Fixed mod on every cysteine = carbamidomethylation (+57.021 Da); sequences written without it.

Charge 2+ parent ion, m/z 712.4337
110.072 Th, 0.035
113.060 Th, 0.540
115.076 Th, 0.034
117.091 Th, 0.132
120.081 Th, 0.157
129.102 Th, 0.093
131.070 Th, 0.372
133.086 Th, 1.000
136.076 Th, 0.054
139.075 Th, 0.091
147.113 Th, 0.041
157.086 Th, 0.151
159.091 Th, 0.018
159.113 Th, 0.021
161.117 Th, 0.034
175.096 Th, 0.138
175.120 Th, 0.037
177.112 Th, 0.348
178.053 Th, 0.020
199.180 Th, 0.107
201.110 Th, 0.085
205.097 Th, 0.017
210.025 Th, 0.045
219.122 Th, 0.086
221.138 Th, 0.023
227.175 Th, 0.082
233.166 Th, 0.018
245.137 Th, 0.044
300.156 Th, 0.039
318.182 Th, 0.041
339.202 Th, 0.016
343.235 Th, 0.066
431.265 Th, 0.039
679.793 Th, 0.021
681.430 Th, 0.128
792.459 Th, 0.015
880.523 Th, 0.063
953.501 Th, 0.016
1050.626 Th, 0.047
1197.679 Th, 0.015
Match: LLFGIAQPQLPVK - very likely
Modified residues: none; Calculated monoisotopic mass: 1422.8599 Da; Precursor error: -4.9 ppm; Explained intensity: 19%; Backbone bonds with an ion: 7 of 12; Source protein: Phosphatidylinositol glycan anchor biosynthesis class S (PIGS, A0ABI7ZIN8); Position in protein: 433-445; Taxon: Felis catus; Observed mass: 1422.853 Da; Order taken from the database: A6-Q7, P8-L10, P11-V12
Fragment ions:
110.072 Th, 0.035 "unassigned"
113.060 Th, 0.540 "unassigned"
115.076 Th, 0.034 "unassigned"
117.091 Th, 0.132 "unassigned"
120.081 Th, 0.157 "imm(F)"
129.102 Th, 0.093 "y1-H2O"
131.070 Th, 0.372 "unassigned"
133.086 Th, 1.000 "unassigned"
136.076 Th, 0.054 "unassigned"
139.075 Th, 0.091 "unassigned"
147.113 Th, 0.041 "y1"
157.086 Th, 0.151 "unassigned"
159.091 Th, 0.018 "unassigned"
159.113 Th, 0.021 "unassigned"
161.117 Th, 0.034 "unassigned"
175.096 Th, 0.138 "unassigned"
175.120 Th, 0.037 "unassigned"
177.112 Th, 0.348 "unassigned"
178.053 Th, 0.020 "unassigned"
199.180 Th, 0.107 "a2"
201.110 Th, 0.085 "unassigned"
205.097 Th, 0.017 "unassigned"
210.025 Th, 0.045 "unassigned"
219.122 Th, 0.086 "unassigned"
221.138 Th, 0.023 "unassigned"
227.175 Th, 0.082 "b2"
233.166 Th, 0.018 "unassigned"
245.137 Th, 0.044 "unassigned"
300.156 Th, 0.039 "unassigned"
318.182 Th, 0.041 "unassigned"
339.202 Th, 0.016 "unassigned"
343.235 Th, 0.066 "y3"
431.265 Th, 0.039 "b4"
679.793 Th, 0.021 "unassigned"
681.430 Th, 0.128 "y6"
792.459 Th, 0.015 "y7-NH3"
880.523 Th, 0.063 "y8"
953.501 Th, 0.016 "unassigned"
1050.626 Th, 0.047 "y10"
1197.679 Th, 0.015 "unassigned"

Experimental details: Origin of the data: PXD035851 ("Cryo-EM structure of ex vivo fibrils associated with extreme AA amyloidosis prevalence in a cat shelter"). The biological material was derived from Felis catus. Sample details: strain: domestic short hair; material: kidney; health: AA amyloidosis with renal failure; setting: animal shelter. Proteolysis: trypsin. MS2 spectra: HCD, acquired on Q Exactive.